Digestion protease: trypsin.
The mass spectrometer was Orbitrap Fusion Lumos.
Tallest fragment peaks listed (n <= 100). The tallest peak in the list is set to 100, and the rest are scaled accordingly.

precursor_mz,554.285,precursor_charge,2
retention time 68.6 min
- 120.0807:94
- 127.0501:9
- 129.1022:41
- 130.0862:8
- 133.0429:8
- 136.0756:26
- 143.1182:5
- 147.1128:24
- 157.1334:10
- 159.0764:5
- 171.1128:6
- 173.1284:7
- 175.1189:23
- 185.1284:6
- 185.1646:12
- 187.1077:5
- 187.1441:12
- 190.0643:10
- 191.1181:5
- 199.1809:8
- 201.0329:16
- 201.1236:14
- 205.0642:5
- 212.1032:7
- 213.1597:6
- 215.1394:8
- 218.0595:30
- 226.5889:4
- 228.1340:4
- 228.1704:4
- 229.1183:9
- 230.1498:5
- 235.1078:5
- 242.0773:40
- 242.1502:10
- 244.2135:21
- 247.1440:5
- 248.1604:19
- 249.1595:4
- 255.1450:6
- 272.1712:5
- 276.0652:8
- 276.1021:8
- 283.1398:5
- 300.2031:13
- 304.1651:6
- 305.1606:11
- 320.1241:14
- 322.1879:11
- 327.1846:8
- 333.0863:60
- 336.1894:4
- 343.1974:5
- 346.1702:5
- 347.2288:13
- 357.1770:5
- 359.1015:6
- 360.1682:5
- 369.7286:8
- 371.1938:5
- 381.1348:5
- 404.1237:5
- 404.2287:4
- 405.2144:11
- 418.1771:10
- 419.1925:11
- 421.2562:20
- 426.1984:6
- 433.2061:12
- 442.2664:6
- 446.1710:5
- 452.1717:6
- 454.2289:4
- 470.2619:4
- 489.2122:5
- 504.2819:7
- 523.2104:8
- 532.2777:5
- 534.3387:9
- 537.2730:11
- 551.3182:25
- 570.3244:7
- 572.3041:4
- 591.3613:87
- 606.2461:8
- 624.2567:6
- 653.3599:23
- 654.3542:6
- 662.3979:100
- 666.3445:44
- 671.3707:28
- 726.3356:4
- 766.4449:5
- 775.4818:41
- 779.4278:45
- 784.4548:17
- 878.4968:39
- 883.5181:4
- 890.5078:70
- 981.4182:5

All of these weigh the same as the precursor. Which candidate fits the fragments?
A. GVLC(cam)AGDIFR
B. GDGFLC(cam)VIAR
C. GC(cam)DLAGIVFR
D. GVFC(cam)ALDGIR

C = GC(cam)DLAGIVFR. Counting the matched b and y ions gives 3 for A, 2 for B, 11 for C and 2 for D.

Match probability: 99%
Labelled peaks:
120.0807 F immonium
133.0429 C(cam) immonium
175.1189 y1
190.0643 a2
218.0595 b2
242.1502 internal-LAG
305.1606 y2-NH3
322.1879 y2
333.0863 b3
357.1770 internal-DLAG
404.2287 y3-NH3
418.1771 a4
421.2562 y3
446.1710 b4
534.3387 y4
591.3613 y5
662.3979 y6
775.4818 y7
890.5078 y8